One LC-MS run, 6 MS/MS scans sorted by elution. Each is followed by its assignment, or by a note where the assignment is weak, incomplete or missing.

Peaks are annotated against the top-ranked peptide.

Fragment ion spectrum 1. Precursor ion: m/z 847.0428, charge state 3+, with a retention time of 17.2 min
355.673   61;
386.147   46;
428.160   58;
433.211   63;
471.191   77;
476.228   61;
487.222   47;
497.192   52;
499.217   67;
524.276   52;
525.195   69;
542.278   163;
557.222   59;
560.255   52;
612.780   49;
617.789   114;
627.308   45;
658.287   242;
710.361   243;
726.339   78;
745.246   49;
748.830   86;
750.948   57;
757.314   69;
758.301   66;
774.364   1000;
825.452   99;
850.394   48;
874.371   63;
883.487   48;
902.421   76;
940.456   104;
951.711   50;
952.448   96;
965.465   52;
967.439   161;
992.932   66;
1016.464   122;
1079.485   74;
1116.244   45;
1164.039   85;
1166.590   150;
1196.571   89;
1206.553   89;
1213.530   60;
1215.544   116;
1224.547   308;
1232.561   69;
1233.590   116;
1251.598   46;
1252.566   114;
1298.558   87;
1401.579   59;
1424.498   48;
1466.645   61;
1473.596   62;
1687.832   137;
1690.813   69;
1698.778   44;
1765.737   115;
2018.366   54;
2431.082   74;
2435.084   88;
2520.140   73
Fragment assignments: 476.228 [y4], 774.364 [y7], 902.421 [y9], 1016.464 [y10], 658.287 [y13^2], 499.217 [b6], 967.439 [b11], 1224.547 [b14], 612.780 [b14^2], 1765.737 [b20], 710.361 [y7-CH4SO], 1298.558 [y13-NH3], 1232.561 [y26-H2O^2], 560.255 [b13-H2O^2], 1206.553 [b14-H2O], 874.371 [b20-H2O^2], 557.222 [int. P[Oxidation]GSP[Oxidation]GE]
What it could be:
  GDTGPAGPKGEP[Oxidation]GSP[Oxidation]GENGAP[Oxidation]GQM[Oxidation]GPR 20%
  GDTGPAGPKGEP[Oxidation]GSP[Oxidation]GENGAP[Oxidation]GQMGP[Oxidation]R 15%
The site of the modification is ambiguous.

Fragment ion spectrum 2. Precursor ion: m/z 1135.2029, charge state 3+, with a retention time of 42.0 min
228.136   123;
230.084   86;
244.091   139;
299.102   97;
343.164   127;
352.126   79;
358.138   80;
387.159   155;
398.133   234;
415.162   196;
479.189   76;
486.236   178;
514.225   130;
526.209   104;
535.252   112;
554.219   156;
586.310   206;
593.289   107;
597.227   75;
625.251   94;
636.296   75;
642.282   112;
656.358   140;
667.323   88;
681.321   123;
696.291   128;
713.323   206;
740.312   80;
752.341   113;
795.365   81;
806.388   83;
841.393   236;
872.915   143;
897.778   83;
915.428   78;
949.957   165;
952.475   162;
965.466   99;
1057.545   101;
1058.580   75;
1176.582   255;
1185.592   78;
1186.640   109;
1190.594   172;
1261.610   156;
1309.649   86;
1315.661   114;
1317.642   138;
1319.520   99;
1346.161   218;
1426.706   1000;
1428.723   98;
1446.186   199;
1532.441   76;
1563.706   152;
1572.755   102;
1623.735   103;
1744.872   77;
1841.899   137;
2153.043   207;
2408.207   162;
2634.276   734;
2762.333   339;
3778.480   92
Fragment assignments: 1057.545 [y11], 1185.592 [y13], 1426.706 [y16], 2153.043 [y24], 2408.207 [y27], 2634.276 [y29], 1317.642 [y29^2], 1346.161 [y30^2], 2762.333 [y31], 415.162 [b5], 514.225 [b6], 642.282 [b8], 713.323 [b9], 1563.706 [b19], 841.393 [y9-NH3], 398.133 [b5-NH3], 554.219 [b7-NH3], 625.251 [b8-NH3], 696.291 [b9-NH3], 752.341 [b10-H2O], 486.236 [a6], 228.136 [int. GAV], 343.164 [int. DGAV], 358.138 [int. NDGA]
What it could be:
  GNDGAVGAAGP[Oxidation]P[Oxidation]GPTGPTGPP[Oxidation]GFP[Oxidation]GAAGAKGEAGP[Oxidation]QGAR 10%
  GNDGAVGAAGPP[Oxidation]GP[Oxidation]TGPTGPP[Oxidation]GFP[Oxidation]GAAGAKGEAGP[Oxidation]QGAR 10%
  GNDGAVGAAGPP[Oxidation]GPTGP[Oxidation]TGPP[Oxidation]GFP[Oxidation]GAAGAKGEAGP[Oxidation]QGAR 5%
The site of the modification is ambiguous.

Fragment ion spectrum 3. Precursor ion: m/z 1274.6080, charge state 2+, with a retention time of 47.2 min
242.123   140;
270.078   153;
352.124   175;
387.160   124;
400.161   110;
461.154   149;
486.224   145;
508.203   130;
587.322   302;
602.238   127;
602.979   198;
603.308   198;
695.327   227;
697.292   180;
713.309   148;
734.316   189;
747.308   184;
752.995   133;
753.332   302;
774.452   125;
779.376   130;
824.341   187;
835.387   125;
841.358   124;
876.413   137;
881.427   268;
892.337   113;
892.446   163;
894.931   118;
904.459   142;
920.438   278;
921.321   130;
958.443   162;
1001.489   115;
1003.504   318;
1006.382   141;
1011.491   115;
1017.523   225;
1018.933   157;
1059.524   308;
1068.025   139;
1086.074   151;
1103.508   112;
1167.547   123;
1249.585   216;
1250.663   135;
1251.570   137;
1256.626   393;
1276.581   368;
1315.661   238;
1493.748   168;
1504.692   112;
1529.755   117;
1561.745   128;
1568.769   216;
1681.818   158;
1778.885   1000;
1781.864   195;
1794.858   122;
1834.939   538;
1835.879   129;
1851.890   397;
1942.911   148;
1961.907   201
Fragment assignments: 587.322 [y7], 904.459 [y10], 1001.489 [y11], 1256.626 [y14], 1568.769 [y18], 1681.818 [y19], 1778.885 [y20], 1835.879 [y21], 713.309 [b9], 1961.907 [b23], 1493.748 [y17-H2O], 881.427 [y20-NH3^2]
What it could be:
  GNDGAVGAAGPP[Oxidation]GPTGPTGPP[Oxidation]GFP[Oxidation]GAAGAK 40%

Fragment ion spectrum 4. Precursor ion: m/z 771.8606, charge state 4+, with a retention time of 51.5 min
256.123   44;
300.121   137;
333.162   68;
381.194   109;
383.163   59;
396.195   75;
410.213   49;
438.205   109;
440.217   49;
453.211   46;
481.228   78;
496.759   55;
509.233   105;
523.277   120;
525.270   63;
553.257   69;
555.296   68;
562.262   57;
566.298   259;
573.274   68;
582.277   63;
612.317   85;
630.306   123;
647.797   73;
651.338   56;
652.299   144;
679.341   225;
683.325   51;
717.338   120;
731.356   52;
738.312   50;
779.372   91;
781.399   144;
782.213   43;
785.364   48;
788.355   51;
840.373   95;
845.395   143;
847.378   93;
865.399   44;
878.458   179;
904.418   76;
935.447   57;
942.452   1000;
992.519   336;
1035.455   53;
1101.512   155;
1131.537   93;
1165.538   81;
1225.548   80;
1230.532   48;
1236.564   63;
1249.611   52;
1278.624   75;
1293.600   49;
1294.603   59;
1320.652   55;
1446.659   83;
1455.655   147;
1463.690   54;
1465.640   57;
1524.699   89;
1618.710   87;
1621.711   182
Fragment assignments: 573.274 [y5], 630.306 [y6], 717.338 [y7], 845.395 [y9], 942.452 [y10], 1225.548 [y13], 1524.699 [y16], 1621.711 [y17], 679.341 [b8], 1131.537 [b13], 1278.624 [b14], 1463.690 [b16], 781.399 [y9-CH4SO], 1230.532 [y26-NH3^2], 1446.659 [b16-NH3], 300.121 [int. P[Oxidation]GE], 453.211 [int. P[Oxidation]GPQG], 509.233 [int. P[Oxidation]GPP[Oxidation]GA]
What it could be:
  GLP[Oxidation]GPP[Oxidation]GAP[Oxidation]GPQGFQGPP[Oxidation]GEPGEPGASGPM[Oxidation]GPR 30%

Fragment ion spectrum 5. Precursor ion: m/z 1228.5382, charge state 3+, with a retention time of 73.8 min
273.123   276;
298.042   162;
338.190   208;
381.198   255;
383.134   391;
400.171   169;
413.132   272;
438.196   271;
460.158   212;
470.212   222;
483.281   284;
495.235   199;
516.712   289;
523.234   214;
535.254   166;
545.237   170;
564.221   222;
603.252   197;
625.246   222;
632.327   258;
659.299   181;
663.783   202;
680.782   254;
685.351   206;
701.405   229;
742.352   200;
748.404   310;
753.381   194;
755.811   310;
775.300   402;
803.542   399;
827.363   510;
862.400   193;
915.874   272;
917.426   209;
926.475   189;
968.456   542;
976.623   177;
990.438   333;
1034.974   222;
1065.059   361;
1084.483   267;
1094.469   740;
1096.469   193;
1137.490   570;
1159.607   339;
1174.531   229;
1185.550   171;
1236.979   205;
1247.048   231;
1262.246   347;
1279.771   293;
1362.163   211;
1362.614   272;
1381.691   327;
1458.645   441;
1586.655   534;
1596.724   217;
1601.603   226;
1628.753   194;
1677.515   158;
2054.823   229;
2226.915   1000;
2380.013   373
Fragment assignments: 990.438 [y8], 1137.490 [y9], 1586.655 [y14], 2380.013 [y23], 1247.048 [y24^2], 273.123 [b3], 545.237 [b6], 827.363 [b10], 1094.469 [b13], 1458.645 [b17], 1628.753 [b19], 1174.531 [b14-NH3], 438.196 [int. P[Oxidation]GPP[Oxidation]G], 535.254 [int. PP[Oxidation]GPP[Oxidation]G]
What it could be:
  GSQGSQGPAGPP[Oxidation]GPP[Oxidation]GPP[Oxidation]GP[Oxidation]P[Oxidation]GVSGGGYDFGFEGDFYR 15%
  GSQGSQGPAGPP[Oxidation]GPP[Oxidation]GP[Oxidation]P[Oxidation]GPP[Oxidation]GVSGGGYDFGFEGDFYR 10%
The site of the modification is ambiguous.

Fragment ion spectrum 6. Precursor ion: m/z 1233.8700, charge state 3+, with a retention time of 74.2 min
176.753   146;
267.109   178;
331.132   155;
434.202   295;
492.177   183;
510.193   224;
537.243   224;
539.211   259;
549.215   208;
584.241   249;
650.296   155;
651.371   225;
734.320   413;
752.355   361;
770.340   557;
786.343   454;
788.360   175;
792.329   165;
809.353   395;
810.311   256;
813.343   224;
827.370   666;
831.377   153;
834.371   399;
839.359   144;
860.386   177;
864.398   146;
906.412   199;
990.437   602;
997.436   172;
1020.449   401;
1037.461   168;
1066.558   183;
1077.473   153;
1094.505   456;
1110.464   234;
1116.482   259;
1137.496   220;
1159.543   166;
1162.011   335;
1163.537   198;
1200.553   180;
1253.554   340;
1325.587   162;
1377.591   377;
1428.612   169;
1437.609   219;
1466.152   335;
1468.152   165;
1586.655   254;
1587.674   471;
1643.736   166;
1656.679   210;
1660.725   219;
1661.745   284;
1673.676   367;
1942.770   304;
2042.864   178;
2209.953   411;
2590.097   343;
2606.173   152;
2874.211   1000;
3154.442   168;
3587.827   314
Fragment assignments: 786.343 [y6], 990.437 [y8], 1137.496 [y9], 1586.655 [y14], 1673.676 [y15], 1020.449 [y19^2], 2209.953 [y21], 1162.011 [y22^2], 770.340 [b9], 827.370 [b10], 1037.461 [b12], 1094.505 [b13], 1377.591 [b16], 1660.725 [b19], 1656.679 [y15-NH3], 1428.612 [y28-NH3^2], 584.241 [b7-H2O], 809.353 [b10-H2O], 906.412 [b11-H2O], 1077.473 [b13-NH3]
What it could be:
  GSQGSQGPAGPP[Oxidation]GP[Oxidation]P[Oxidation]GP[Oxidation]P[Oxidation]GPP[Oxidation]GVSGGGYDFGFEGDFYR 35%

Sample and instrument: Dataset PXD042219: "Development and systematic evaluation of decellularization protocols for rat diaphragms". Sampled organism(s): Rattus norvegicus. About 5 mg decellularized diaphragm tissue was homogenized and lyophilized, then digested by filter-aided sample preparation (FASP). Nano-LC (UltiMate 3000) coupled to an ESI-QTOF Impact II mass spectrometer. Enzymatic digestion was performed using trypsin. The data come from impact II.